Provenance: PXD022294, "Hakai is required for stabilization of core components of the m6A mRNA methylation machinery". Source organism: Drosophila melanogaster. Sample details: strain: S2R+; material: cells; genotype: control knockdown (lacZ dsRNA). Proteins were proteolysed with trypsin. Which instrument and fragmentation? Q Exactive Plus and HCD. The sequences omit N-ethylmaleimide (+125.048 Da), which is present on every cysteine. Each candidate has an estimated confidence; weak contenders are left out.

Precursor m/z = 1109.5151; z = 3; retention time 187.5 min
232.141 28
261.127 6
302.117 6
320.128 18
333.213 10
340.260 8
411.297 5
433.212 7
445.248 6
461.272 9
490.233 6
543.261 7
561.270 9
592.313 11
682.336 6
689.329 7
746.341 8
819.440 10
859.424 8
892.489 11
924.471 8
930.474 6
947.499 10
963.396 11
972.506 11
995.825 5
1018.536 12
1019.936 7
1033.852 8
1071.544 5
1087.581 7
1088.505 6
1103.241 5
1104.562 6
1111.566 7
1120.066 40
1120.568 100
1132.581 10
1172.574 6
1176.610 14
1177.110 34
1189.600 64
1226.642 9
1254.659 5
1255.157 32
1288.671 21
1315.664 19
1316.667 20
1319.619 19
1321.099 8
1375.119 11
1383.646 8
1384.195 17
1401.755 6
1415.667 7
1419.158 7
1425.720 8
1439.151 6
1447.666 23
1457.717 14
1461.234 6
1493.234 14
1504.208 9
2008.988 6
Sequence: ATM(+15.99)LGAQGSDEDREATEM(+15.99)LVGNAQNLMQSVK (prob. 99%)
PTMs: oxidation on M3 and oxidation on M18 | Molecular formula: C133H224N40O53S3 | Calculated monoisotopic mass: 3325.5225 Da | Precursor mass error: +0.3 ppm | Matched intensity: 41% | Cleavages seen: 15 of 30
Peaks accounted for:
333.213: y3
461.272: y4
592.313: y5
819.440: y7
947.499: y8
1018.536: y9
1132.581: y10
1189.600: y11
1288.671: y12
1401.755: y13
1319.619: y24(2+)
1383.646: y25(2+)
1419.158: y26(2+)
1447.666: y27(2+)
1504.208: y28(2+)
320.128: b3
433.212: b4
490.233: b5
561.270: b6
689.329: b7
963.396: b18(2+)
1019.936: b19(2+)
930.474: y8-NH3
1172.574: y11-NH3
1375.119: y25-NH3(2+)
1415.667: y27-CH4SO(2+)
1439.151: y27-NH3(2+)
302.117: b3-H2O
543.261: b6-H2O
261.127: internal-M(+15.99)L
Likely also present: ILIAM(+15.99)EEGVIPGNLHYNKPNPDLYGLVDGR, charge 3, m/z 1108.57; its peaks: y2 232.141, b3 340.260, b4 411.297, y8 892.489, b9 972.506, y10 1104.562, y12 1315.664